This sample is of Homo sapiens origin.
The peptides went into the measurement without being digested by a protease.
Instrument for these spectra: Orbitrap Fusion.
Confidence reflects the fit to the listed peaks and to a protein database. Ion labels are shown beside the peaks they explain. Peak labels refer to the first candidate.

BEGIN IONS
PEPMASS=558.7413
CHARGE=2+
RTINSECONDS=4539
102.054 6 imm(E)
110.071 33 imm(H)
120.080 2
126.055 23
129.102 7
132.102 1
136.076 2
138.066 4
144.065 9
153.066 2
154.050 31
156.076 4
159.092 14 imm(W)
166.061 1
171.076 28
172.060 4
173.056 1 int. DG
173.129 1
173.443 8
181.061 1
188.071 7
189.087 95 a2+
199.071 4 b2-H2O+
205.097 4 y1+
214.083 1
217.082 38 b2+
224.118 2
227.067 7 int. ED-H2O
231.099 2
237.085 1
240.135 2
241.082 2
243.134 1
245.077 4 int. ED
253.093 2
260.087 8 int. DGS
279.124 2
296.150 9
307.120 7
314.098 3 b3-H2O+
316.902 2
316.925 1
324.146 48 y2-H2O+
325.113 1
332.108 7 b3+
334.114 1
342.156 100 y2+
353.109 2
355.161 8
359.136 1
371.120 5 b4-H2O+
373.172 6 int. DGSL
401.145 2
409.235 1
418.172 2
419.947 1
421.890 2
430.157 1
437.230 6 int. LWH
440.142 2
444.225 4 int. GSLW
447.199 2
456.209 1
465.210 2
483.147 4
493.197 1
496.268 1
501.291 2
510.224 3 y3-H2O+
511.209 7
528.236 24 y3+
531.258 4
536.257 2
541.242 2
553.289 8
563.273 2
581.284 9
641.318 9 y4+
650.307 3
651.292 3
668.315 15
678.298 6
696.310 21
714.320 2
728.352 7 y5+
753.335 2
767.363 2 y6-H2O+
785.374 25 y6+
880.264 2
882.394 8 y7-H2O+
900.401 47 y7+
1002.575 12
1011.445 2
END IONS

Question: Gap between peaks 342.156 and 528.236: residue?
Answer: Peak-to-peak difference 186.080; matches tryptophan (W), residue mass 186.079.

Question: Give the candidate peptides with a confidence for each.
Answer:
  SEDGSLWHW [very high, 99%]

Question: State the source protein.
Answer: Nucleoporin Nup43 (NUP43, Q8NFH3), residues 281 to 289.

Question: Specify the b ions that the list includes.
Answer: b2 and b3.

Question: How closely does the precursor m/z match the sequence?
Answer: Theoretical m/z = 558.7409, thus error = +0.7 ppm.

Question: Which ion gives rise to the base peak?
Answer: Ion y2+ is the peak at m/z 342.156: the last 2 residues (HW), charge 1+.